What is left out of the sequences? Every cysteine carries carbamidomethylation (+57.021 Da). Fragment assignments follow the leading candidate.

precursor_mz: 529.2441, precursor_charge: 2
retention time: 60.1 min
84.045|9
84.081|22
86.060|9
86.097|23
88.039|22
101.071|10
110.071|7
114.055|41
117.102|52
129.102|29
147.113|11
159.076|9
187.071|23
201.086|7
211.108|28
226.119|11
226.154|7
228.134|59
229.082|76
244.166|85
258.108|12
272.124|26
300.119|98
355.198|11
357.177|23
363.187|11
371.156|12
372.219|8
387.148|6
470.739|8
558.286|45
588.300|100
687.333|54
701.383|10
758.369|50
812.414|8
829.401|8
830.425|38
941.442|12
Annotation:
* 300.119 = b3
* 244.166 = y2
* 229.082 = b2
* 687.333 = y6
* 758.369 = y7
* 558.286 = y5
* 114.055 = b1
* 129.102 = y1-H2O
* 272.124 = a3
* 187.071 = int DA
* 84.081 = Imm-K-NH3
* 88.039 = Imm-D
* 258.108 = int EQ
* 371.156 = b4
* 226.119 = int QP
* 147.113 = y1
* 355.198 = y3-NH3
* 101.071 = Imm-Q
* 86.060 = a1
* 84.045 = Imm-E-H2O
* 159.076 = int DA-CO
* 372.219 = y3
* 829.401 = y8
* 226.154 = y2-H2O
* 201.086 = a2
* 387.148 = int DAAE
Putative peptide: (+42.01)-ADAAEGEQPK [very high, 99%]
Modified residues: acetylation on the N-terminus | Molecular formula: C43H68N12O19 | Calculated monoisotopic mass: 1056.4724 Da | Precursor mass error: +1.2 ppm | Share of listed intensity explained: 65% | Bond coverage: 8 of 9 | Taxon: Caenorhabditis elegans
Probably co-isolated: VQEIPQSEK/2 at m/z 529.28, with b2 228.134, b3 357.177, y3 363.187, y5 588.300, y6 701.383, y7 830.425

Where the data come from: The sample analysed here came from Caenorhabditis elegans. Young adult worms sonicated in PTS buffer; biotinylated proteins enriched on streptavidin agarose; reduced, alkylated, trypsin digested, detergent removed, C18 desalted. Conditions of this sample: material: whole animals, neuronal proteins labelled by TurboID; genotype: pan-neuronal pkc-1(A160E) gain of function; pan-neuronal TurboID; time: young adult; extract: streptavidin-enriched proteins, total peptides. Proteins were cut into peptides with trypsin. Instrument: Q Exactive HF (fragmentation by HCD).